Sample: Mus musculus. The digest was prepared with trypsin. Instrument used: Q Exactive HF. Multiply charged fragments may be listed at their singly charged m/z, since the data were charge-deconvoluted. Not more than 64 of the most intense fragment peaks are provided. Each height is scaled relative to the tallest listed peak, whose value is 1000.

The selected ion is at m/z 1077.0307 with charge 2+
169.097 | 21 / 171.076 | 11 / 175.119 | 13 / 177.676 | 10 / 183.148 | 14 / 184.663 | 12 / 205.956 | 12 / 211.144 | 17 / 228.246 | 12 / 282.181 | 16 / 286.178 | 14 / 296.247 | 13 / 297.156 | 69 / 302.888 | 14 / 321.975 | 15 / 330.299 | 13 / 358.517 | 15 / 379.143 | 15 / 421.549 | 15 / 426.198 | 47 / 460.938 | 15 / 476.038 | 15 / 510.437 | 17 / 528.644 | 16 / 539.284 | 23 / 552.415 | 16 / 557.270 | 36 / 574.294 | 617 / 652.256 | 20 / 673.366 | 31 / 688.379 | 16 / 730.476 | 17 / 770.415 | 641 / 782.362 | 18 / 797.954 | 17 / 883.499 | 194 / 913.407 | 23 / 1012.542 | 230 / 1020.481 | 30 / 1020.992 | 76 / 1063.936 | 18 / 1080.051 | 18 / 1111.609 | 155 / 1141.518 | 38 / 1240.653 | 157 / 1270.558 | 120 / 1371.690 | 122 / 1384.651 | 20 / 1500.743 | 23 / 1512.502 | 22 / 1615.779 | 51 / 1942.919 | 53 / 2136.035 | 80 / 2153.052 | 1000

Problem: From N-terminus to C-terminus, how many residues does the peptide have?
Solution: 19 residues long.

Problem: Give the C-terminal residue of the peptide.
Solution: R = arginine.

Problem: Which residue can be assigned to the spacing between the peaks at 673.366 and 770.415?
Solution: A gap of 97.049 fits proline (P), residue mass 97.053.

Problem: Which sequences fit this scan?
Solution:
1. IPAQENEMEVELPVPTNSR (99%)

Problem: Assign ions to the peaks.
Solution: 169.10 = internal PA, 175.12 = y1, 183.15 = a2, 211.14 = b2, 282.18 = b3, 297.16 = internal PAQ, 426.20 = internal PAQE, 539.28 = b5, 557.27 = y5-NH3, 574.29 = y5, 673.37 = y6, 770.42 = y7, 782.36 = b7, 883.50 = y8, 913.41 = b8, 1012.54 = y9, 1020.48 = y18++, 1111.61 = y10, 1141.52 = b10, 1240.65 = y11, 1270.56 = b11, 1371.69 = y12, 1500.74 = y13, 1942.92 = y17, 2153.05 = p

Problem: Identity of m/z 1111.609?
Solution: m/z 1111.609 = y10; the last 10 residues (VELPVPTNSR), charge 1+.

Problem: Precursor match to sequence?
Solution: The computed m/z is 1077.0308; the error is therefore -0.1 ppm.

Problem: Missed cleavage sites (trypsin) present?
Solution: None present.

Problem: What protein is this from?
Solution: Kinesin-like protein KIF2C (Kif2c, Q922S8), residues 119 to 137.